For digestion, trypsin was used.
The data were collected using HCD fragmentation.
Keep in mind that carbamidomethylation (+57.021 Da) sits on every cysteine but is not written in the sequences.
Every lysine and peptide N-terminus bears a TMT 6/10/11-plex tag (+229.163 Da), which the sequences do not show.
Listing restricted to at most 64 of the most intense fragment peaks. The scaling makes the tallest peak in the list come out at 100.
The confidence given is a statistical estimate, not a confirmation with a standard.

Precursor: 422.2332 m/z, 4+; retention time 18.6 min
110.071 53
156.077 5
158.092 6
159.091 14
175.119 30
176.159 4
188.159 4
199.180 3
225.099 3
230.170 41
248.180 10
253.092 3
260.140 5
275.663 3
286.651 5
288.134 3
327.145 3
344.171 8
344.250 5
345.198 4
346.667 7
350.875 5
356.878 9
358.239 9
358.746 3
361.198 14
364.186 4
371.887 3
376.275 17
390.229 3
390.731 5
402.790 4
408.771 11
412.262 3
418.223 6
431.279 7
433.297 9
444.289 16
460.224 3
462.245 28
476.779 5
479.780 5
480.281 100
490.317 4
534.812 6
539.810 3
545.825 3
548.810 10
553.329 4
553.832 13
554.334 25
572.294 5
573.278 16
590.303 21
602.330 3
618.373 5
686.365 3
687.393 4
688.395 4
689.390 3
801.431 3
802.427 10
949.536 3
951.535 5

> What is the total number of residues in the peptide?
Peptide length = 9 residues.

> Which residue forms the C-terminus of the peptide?
Arginine, written R.

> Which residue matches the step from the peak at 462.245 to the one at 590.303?
Taking the difference yields 128.058, in agreement with glutamine (Q), residue mass 128.059.

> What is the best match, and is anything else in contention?
QKEDHQTWR
Confidence in the match: 99%

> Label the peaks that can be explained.
H immonium	110.071
y_1-17	158.092
W immonium	159.091
y_1	175.119
int. DH-28	225.099
tag ion	230.170
int. DH	253.092
int. TW-28	260.140
y_4-18^2+	286.651
int. TW	288.134
y_2-17	344.171
y_2	361.198
y_5^2+	364.186
y_3	462.245
b_4^2+	480.281
b_5-18^2+	539.810
b_5^2+	548.810
y_4-18	572.294
y_4-17	573.278
y_4	590.303
int. KED	602.330

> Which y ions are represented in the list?
y1, y2, y3, y4 and y5.

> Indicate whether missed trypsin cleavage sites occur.
1 found, after K2.

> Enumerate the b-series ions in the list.
b4 and b5.

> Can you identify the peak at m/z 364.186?
That's y_5^2+ at m/z 364.186, in other words the last 5 residues (HQTWR), charge 2+.